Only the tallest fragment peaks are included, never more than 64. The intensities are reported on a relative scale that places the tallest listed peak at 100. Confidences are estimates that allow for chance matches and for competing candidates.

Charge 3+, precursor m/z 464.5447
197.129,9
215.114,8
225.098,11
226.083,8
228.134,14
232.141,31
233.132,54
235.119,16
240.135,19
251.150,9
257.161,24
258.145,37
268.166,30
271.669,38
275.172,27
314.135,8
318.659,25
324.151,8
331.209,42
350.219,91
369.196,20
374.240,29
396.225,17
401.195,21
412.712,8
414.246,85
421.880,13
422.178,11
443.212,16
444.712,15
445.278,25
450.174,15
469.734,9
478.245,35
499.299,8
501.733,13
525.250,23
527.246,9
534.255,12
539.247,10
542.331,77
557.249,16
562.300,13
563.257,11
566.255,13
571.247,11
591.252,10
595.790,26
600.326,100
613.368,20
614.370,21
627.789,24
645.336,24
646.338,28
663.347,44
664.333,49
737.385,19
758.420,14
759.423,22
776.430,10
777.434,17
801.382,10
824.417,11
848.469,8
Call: M(ox)LENSHWM(ox)VGR (high, 99%)
Modified residues: oxidation on M1 and oxidation on M8
Calculated mass: 1390.6122 Da
Precursor mass error: +0.1 ppm
Intensity explained: 38%
Backbone bonds with an ion: 7 of 10
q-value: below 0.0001
Protein match: Uncharacterized protein (CT1804, Q8KBI3)
Species: Chlorobaculum tepidum
Order not fixed by the main ion series: M1-L2, H6-W7, G10-R11
Peak annotations: {"y5-CH4SO": 600.326, "y4-CH4SO": 414.246, "a2": 233.132, "y3": 331.209, "y4": 478.245, "y2": 232.141, "y6²⁺": 401.195, "y6-CH4SO²⁺": 369.196, "y6-CH4SO": 737.385, "y9-H2O²⁺": 557.249, "parent-CH4SO³⁺": 443.212, "y7²⁺": 444.712, "y9²⁺": 566.255, "y8²⁺": 501.733, "y9-CH4SO²⁺": 534.255, "y7-CH4SO": 824.417, "y6": 801.382, "b2-CH4SO": 197.129, "y8-CH4SO²⁺": 469.734, "b5-CH4SO": 527.246, "y5-NH3²⁺": 324.151, "y2-NH3": 215.114, "y7-CH4SO²⁺": 412.712}

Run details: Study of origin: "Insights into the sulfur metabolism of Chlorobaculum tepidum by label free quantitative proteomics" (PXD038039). The sample is from Chlorobaculum tepidum TLS. Protease for the digest: trypsin. Which fragmentation method? HCD.